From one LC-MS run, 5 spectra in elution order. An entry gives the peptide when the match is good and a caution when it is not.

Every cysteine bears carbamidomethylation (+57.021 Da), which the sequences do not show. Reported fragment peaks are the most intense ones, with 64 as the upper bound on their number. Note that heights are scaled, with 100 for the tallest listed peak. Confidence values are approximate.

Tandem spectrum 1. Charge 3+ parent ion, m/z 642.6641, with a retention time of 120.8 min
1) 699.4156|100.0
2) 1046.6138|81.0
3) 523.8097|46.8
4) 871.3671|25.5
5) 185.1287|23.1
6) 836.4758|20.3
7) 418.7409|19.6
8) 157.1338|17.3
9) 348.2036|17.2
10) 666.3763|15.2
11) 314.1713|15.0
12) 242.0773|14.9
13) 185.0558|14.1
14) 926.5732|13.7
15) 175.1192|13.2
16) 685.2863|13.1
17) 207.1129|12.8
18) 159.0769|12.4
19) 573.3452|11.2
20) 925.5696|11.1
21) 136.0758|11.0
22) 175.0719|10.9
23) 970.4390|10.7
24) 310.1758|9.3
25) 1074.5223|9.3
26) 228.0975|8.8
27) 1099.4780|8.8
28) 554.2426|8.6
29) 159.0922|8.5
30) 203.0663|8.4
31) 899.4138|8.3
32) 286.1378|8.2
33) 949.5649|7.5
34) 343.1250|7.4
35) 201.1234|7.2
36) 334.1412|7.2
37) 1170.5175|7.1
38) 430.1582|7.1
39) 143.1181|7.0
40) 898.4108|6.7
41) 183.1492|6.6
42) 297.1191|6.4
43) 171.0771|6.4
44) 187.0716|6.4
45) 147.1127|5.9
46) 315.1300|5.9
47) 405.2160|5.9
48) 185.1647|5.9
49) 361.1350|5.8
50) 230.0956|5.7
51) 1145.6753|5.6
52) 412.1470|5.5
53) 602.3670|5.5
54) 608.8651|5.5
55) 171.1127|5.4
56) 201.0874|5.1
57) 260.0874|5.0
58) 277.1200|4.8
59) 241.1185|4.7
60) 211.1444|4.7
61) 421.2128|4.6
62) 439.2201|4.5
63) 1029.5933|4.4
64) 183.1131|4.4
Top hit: DSGTSFN(+0.98)AVPLHPNTVLR
Probability correct: 0.98
Lower-ranked matches: none found
Molecular formula: C84H132N24O28
Matched intensity: 62%
Protein: Zymogen granule membrane protein 16 (ZG16, O60844)
Taxon: Homo sapiens
Order not shown by the fragments: D1-S2, S5-F6, N14-L17
Marked peaks: y1 = 175.12; y5 = 602.37; y6 = 699.42; y7 = 836.48; y7 2+ = 418.74; y8 = 949.56; y9 = 1046.61; y9 2+ = 523.81; y10 = 1145.68; y10 2+ = 573.35; y11 2+ = 608.87; y12 2+ = 666.38; b2 = 203.07; b3 = 260.09; b4 = 361.14; y9-NH3 = 1029.59; b2-H2O = 185.06; b3-H2O = 242.08; b4-H2O = 343.13; b5-H2O = 430.16; a2 = 175.07; int AV-CO = 143.12; int GT = 159.08; int AV = 171.11; int TV-H2O = 183.11; int PL-CO = 183.15; int N(+0.98)A = 187.07; int TV = 201.12; int PL = 211.14; int N(+0.98)AV = 286.14; int FN(+0.98)A = 334.14; int PLH = 348.20

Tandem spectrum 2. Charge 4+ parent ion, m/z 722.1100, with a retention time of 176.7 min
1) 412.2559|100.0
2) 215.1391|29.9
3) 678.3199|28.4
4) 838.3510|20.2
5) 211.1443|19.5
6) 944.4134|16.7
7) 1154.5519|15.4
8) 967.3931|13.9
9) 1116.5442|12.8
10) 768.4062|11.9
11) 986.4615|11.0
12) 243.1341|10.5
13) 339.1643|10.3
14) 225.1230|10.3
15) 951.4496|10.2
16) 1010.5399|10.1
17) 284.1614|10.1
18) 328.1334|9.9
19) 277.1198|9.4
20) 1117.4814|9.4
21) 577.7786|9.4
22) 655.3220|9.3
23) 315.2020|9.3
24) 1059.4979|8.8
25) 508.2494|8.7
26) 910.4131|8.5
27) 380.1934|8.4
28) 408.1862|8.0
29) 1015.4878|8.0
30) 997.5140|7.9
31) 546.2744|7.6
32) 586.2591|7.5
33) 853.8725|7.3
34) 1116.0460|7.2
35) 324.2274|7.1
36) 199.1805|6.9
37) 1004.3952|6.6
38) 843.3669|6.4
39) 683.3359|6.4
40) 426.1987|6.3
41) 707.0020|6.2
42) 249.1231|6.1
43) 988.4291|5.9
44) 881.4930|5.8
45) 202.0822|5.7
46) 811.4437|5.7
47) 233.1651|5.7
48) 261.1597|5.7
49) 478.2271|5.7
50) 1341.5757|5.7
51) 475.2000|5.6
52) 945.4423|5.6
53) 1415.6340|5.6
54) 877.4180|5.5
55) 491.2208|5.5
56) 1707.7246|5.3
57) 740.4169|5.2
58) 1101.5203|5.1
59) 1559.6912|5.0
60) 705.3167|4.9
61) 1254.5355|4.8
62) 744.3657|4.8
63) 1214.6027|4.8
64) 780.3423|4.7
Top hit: ELNSPILFAFSHLESSDGEAGRDPPAK picked at isotope +1
Probability correct: 0.90
Lower-ranked matches: none found
Molecular formula: C127H194N34O43
Matched intensity: 39%
Protein: Adhesion G protein-coupled receptor E5 (ADGRE5, P48960)
Taxon: Homo sapiens
Order not shown by the fragments: E1-L2, N3-I6, F8-L13, E14-D17, G18-E19, R22-D23, P25-K27
Marked peaks: y3 = 315.20; y4 = 412.26; y7 = 740.42; y8 = 811.44; y10 = 997.51; y14 = 1415.63; y20 2+ = 1059.50; y21 2+ = 1116.05; y21 3+ = 744.37; b2 = 243.13; b21 2+ = 1101.52; b2-H2O = 225.12; b3-H2O = 339.16; b4-H2O = 426.20; a2 = 215.14; int PIL = 324.23; int HLE = 380.19; y21 2+ isotope = 1116.54

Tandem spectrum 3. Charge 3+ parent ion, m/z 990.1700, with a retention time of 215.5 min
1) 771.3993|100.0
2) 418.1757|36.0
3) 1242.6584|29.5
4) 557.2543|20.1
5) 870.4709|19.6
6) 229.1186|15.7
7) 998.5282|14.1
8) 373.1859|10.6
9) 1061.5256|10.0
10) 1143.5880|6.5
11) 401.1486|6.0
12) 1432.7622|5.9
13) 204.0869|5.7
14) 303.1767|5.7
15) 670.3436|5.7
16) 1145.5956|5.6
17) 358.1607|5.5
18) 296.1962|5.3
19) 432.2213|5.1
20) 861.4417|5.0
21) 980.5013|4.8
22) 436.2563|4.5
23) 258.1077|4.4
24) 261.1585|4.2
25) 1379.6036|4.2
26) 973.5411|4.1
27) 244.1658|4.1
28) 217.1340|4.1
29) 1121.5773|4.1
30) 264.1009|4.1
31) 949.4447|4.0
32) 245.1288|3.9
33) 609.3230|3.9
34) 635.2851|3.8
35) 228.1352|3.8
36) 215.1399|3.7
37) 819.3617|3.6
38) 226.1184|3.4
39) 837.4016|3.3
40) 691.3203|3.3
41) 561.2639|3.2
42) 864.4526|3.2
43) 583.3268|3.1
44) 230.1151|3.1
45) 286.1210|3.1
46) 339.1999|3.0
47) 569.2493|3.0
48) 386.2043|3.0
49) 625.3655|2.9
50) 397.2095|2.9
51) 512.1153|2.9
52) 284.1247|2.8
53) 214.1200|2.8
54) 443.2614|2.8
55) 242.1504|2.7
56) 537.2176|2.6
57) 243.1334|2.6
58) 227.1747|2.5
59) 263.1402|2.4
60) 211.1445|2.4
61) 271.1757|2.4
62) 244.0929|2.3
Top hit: DLEQAISQRIQTNNNPFQVPIEEQR picked at isotope +1
Probability correct: 0.65
Lower-ranked matches: DLEQAISQRIQTN(+0.98)NNPFQVPIEEQR (0.05); DLEQAISQRIQTNN(+0.98)NPFQVPIEEQR (0.05); DLEQAISQRIQTNNN(+0.98)PFQVPIEEQR (0.05); something unlisted (0.20)
Marked peaks (first sequence): y2 = 303.18; y3 = 432.22; y4 = 561.26; y6 = 771.40; y6 2+ = 386.20; y7 = 870.47; y8 = 998.53; y9 = 1145.60; y10 = 1242.66; b2 = 229.12; b3 = 358.16; b5 = 557.25; b6 = 670.34; int PI = 211.14; int LE-CO = 215.14; int PF-CO = 217.13; int QV = 228.14; int QT = 230.12; int IQ = 242.15; int LE = 243.13; int PF = 245.13; int EQ = 258.11; int PFQ = 373.19

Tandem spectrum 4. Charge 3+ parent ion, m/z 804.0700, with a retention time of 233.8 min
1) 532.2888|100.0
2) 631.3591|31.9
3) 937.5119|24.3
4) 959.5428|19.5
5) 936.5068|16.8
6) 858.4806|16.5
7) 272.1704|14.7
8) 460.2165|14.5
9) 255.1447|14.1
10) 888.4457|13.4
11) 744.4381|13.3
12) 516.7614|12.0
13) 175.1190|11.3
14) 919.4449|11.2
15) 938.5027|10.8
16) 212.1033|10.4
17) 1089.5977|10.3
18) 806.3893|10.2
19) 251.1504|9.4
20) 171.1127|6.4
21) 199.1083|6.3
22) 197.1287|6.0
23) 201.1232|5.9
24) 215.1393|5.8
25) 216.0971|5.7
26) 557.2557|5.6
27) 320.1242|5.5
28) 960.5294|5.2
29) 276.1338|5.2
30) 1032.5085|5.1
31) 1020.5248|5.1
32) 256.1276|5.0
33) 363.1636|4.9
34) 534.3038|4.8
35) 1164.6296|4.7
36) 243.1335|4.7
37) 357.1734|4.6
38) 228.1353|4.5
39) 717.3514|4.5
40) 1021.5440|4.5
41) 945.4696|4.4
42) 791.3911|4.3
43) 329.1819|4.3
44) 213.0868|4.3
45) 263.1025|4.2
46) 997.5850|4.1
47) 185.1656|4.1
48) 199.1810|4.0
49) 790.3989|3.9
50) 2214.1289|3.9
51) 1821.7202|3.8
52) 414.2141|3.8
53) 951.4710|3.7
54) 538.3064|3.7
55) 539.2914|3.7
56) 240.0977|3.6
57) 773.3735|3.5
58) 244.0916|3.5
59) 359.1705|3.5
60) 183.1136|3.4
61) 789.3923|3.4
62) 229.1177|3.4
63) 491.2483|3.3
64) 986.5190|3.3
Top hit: FDGALNVDLTEFQ(+0.98)TNLVPYPR
Probability correct: 0.75
Lower-ranked matches: FDGALNVDLTEFQTNLVPYPR picked at isotope +1 (0.20)
The 1 Da shift has two readings: isotope or deamidation.
Marked peaks (first sequence): y1 = 175.12; y2 = 272.17; y4 = 532.29; y5 = 631.36; y6 = 744.44; y7 = 858.48; y8 = 959.54; b2 = 263.10; b3 = 320.12; b7 = 717.35; b9 = 945.47; y2-NH3 = 255.14; y15-NH3 2+ = 888.45; int VP = 197.13; int DL-CO = 201.12; int LT = 215.14; int TN = 216.10; int LN = 228.14; int DL = 229.12; int DGA = 244.09; int TNL = 329.18; int LTEF = 491.25

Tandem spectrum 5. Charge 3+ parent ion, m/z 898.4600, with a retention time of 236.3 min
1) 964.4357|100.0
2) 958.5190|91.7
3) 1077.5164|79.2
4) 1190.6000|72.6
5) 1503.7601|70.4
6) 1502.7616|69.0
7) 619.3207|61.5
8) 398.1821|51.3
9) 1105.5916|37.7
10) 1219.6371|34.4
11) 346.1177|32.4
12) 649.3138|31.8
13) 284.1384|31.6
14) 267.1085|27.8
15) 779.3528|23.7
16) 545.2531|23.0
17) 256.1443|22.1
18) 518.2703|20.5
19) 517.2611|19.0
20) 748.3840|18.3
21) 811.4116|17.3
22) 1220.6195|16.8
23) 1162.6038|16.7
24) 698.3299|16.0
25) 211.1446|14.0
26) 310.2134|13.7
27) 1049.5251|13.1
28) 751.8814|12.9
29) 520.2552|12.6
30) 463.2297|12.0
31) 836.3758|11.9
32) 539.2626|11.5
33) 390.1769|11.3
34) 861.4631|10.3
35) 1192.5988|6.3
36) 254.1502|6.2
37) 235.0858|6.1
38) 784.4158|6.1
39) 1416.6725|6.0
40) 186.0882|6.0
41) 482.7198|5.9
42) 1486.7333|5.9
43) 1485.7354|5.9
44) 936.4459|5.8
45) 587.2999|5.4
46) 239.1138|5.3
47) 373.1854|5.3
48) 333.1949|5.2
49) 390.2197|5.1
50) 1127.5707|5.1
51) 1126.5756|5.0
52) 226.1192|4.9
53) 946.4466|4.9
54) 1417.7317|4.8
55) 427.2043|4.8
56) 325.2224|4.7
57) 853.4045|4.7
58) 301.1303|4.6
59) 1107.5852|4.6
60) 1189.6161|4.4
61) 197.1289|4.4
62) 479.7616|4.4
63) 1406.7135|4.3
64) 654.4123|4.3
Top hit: HEPVGVCGQIIPWNFPLVMQGWK picked at isotope +1
Probability correct: 0.90
Lower-ranked matches: none found
Molecular formula: C126H186N32O30S2
Matched intensity: 88%
Protein: Aldehyde dehydrogenase X, mitochondrial (ALDH1B1, P30837)
Taxon: Homo sapiens
Order not shown by the fragments: H1-E2, P3-V4, P12-W13, W22-K23
Marked peaks: y2 = 333.19; y3 = 390.22; y4 = 518.27; y5 = 649.31; y6 = 748.38; y7 = 861.46; y8 = 958.52; y8 2+ = 479.76; y9 = 1105.59; y10 = 1219.64; y12 = 1502.76; y12 2+ = 751.88; b2 = 267.11; b4 = 463.23; b5 = 520.26; b6 = 619.32; b7 = 779.35; b7 2+ = 390.18; b8 = 836.38; b9 = 964.44; b9 2+ = 482.72; b10 = 1077.52; b10 2+ = 539.26; b11 = 1190.60; y3-NH3 = 373.19; y12-NH3 = 1485.74; b11-NH3 2+ = 587.30; a2 = 239.11; a10 = 1049.53; a11 = 1162.60; int GQ = 186.09; int PV = 197.13; int IP = 211.14; int PVG = 254.15; int PW-CO = 256.14; int PW = 284.14; int WN = 301.13; int PLV = 310.21; int CGQ = 346.12; int PWN = 398.18; int PWNF = 545.25; y12-NH3 isotope = 1486.73; y12 isotope = 1503.76

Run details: Sample origin: Homo sapiens. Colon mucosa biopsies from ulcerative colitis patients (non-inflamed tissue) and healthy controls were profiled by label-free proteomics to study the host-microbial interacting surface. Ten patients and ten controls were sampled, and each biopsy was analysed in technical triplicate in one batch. Recorded for this sample: material: colon mucosa biopsy (sigmoid); clinical group: ulcerative colitis (non-inflamed tissue); method: nanoLC C18, Q Exactive Plus, positive DDA, label-free. The protease used was trypsin. The data were collected using HCD fragmentation.